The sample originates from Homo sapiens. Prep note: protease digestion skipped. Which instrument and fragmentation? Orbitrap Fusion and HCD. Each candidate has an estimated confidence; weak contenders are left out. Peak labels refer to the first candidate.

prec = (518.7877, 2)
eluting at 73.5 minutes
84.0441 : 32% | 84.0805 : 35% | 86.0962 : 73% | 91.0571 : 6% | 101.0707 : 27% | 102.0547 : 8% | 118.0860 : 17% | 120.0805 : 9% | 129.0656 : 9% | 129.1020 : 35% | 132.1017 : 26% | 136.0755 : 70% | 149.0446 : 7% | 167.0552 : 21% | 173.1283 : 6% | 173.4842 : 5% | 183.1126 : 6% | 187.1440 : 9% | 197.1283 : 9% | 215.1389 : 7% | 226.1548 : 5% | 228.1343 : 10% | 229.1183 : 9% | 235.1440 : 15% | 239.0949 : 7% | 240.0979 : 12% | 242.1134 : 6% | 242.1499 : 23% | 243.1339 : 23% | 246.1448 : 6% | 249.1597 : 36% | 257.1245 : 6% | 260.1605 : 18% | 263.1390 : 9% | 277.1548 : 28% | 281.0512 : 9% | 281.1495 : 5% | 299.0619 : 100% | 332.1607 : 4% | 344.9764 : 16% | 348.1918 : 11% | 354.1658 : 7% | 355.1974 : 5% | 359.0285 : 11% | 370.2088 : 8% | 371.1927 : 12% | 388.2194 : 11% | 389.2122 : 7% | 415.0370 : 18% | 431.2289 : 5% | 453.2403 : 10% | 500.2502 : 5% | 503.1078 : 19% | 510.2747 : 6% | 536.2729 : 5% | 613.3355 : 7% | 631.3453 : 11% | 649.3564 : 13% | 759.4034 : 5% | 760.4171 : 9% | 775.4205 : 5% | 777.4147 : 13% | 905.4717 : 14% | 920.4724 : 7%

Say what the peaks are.
84.0441 immonium Q-NH3, 86.0962 immonium L/I, 101.0707 immonium Q, 132.1017 y1, 136.0755 immonium Y, 242.1499 y2-H2O, 243.1339 y2-NH3, 249.1597 a2, 260.1605 y2, 277.1548 b2, 348.1918 b3, 370.2088 y3-H2O, 371.1927 y3-NH3, 388.2194 y3, 510.2747 prec-NH3(2+), 536.2729 b5, 631.3453 b6-H2O, 649.3564 b6, 759.4034 b7-H2O, 760.4171 y7, 777.4147 b7, 905.4717 b8

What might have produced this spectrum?
YLASTIQQL
Confidence in the match: 99%
Next best: n/a

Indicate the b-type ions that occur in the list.
b2, b3, b5, b6, b7 and b8.

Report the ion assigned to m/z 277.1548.
The signal at m/z 277.1548 corresponds to b2, namely the first 2 residues (YL), charge 1+.

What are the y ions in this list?
y1, y2, y3 and y7.